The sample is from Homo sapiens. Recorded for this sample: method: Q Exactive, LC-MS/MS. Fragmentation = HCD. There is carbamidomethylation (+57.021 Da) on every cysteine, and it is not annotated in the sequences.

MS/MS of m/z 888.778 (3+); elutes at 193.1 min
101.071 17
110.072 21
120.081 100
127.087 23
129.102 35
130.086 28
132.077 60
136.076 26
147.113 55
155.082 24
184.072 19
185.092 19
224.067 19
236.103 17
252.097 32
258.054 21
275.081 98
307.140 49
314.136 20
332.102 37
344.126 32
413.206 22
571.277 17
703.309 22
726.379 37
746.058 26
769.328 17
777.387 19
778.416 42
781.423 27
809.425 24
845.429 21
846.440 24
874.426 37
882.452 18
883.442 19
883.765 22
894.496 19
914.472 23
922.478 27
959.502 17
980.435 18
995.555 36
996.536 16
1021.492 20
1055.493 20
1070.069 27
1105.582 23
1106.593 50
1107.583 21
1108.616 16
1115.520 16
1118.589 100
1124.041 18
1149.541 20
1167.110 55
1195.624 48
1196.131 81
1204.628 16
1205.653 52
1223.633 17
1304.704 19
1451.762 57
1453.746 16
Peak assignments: imm(F) 120.081, int(GP-28) 127.087, y1-18 129.102, y1-17 130.086, y1 147.113, int(GP) 155.082, b2-17 258.054, b2 275.081, b3 332.102, int(PMD) 344.126, y12(2+) 726.379, y21(3+) 778.416, y6 781.423, y7 894.496, y16(2+) 914.472, y8 995.555, y19(2+) 1070.069, y20(2+) 1118.589, y21(2+) 1167.110, y22(2+) 1195.624, y22(2+)+i 1196.131, y10-18 1205.653, y12 1451.762
Possible peptides:
1. NCGPPPTLSFAAPMDITLTETRFK (90%)
Mods: only the fixed ones | Molecular formula: C118H186N30O36S2 | Explained intensity: 53% | From protein: C4b-binding protein alpha chain (C4BPA, P04003) | Taxon: Homo sapiens | Precursor neutral mass: 2663.312 Da